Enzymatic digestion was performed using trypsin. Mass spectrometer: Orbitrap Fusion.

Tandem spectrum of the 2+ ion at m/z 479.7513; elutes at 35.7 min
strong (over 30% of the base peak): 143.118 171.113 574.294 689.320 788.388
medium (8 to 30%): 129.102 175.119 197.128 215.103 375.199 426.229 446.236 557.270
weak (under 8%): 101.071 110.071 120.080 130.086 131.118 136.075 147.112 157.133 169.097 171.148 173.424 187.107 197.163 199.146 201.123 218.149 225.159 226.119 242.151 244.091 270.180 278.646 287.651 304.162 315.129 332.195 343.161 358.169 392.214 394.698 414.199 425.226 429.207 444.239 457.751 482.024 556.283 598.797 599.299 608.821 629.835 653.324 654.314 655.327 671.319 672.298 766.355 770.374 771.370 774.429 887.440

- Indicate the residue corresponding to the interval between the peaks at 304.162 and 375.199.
  A difference of 71.037 is observed; it matches alanine (A), residue mass 71.037.

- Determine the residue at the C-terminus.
  It is arginine (R).

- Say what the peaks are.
  y1+ (175.119); y2+ (304.162); y3+ (375.199); y4+ (446.236); y5+ (574.294); y5++ (287.651); y6+ (689.320); y7+ (788.388); y7++ (394.698); b2+ (171.113); b3+ (270.180); y3-NH3+ (358.169); y4-NH3+ (429.207); y5-H2O+ (556.283); y5-NH3+ (557.270); y5-H2O++ (278.646); y6-NH3+ (672.298); y7-H2O+ (770.374); a2+ (143.118); internal VV-CO (171.148); internal VD-CO (187.107); internal VV (199.146); internal VD (215.103); internal DQ (244.091); internal DQA (315.129); internal VDQ (343.161); internal VDQA (414.199); immonium Q (101.071)

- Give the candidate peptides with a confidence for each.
  #1 AVVDQAAER, 99%

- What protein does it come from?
  4-hydroxy-3-methylbut-2-en-1-yl diphosphate synthase (flavodoxin) (ispG, C0D0E8, [Clostridium] asparagiforme), residues 114 to 122.

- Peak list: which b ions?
  b2 and b3.

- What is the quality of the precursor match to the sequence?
  Theory gives m/z 479.7513; the error is then +0.1 ppm.